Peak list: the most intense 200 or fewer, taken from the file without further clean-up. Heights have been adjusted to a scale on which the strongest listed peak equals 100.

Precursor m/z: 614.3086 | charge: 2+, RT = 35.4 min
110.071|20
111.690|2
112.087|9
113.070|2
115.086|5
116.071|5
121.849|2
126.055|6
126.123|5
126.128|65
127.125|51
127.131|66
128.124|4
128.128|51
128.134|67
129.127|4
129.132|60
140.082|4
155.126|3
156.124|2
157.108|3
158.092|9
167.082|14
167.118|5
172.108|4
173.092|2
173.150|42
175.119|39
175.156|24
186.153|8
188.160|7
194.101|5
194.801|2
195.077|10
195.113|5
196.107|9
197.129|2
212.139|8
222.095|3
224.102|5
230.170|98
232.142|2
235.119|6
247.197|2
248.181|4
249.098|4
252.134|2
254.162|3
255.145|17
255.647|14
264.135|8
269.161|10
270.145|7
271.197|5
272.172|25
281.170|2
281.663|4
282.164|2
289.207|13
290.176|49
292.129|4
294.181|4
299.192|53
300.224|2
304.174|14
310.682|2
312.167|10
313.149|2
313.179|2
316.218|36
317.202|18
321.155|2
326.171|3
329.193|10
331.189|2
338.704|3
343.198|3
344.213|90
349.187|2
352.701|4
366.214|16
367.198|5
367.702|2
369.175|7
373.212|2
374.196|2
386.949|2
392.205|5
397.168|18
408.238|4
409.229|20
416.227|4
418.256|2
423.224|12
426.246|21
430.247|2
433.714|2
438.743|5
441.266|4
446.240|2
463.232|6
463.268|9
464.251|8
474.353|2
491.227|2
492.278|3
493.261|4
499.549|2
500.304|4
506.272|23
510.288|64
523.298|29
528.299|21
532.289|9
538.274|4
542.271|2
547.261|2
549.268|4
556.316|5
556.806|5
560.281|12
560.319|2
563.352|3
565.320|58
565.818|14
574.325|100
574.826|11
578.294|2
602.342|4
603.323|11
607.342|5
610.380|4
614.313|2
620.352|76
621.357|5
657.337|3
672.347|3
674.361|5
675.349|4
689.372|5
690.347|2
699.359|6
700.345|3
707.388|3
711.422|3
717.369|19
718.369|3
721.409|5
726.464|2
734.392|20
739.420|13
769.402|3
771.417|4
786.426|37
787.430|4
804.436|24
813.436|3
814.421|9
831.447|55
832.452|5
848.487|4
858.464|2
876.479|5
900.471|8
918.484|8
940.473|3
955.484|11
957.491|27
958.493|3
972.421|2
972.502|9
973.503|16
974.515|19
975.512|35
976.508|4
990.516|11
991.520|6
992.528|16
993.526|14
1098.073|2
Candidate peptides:
#1 [+229.1629]-NPS[+79.9663]PPPPGR, very likely
PTMs: a TMT 6/10/11-plex tag on the N-terminus and phosphorylation on S3
Calculated monoisotopic mass: 1226.6012 Da
Error: +1.2 ppm
Matched intensity: 46%
Backbone bonds with an ion: 8 of 8
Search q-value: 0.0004
Protein match: Protein SAAL1 (SAAL1, Q96ER3)
Location: 4-12
Measured neutral mass: 1226.603 Da
Stretches of unproven order: none
Fragment annotation: 112.087 (Imm-R-NH3), 126.123 (reporter), 126.128 (reporter), 127.125 (reporter), 127.131 (reporter), 128.124 (reporter), 128.128 (reporter), 128.134 (reporter), 129.127 (reporter), 129.132 (reporter), 157.108 (y1-H2O), 158.092 (y1-NH3), 175.119 (y1), 230.170 (tag ion), 232.142 (y2), 252.134 (internal PPG), 310.682 (y6(2+)), 312.167 (y3-NH3), 316.218 (a1), 329.193 (y3), 344.213 (b1), 349.187 (internal PPPG), 408.238 (y4-H2O), 426.246 (y4), 441.266 (b2), 446.240 (internal PPPPG), 506.272 (y5-NH3), 510.288 (b3-H3PO4), 523.298 (y5), 565.320 (parent-H3PO4(2+)), 565.818 (parent-H3PO4(2+) isotope), 603.323 (y6-NH3), 607.342 (b4-H3PO4), 620.352 (y6), 621.357 (y6 isotope), 689.372 (y7-H3PO4), 786.426 (y8-H3PO4), 787.430 (y8-H3PO4 isotope)

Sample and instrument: The sample is from Homo sapiens. The sample: strain: KKU-055; material: biliary tract cancer cells; extract: IMAC phosphopeptide enrichment. The sample was digested using trypsin. Spectra from Q Exactive.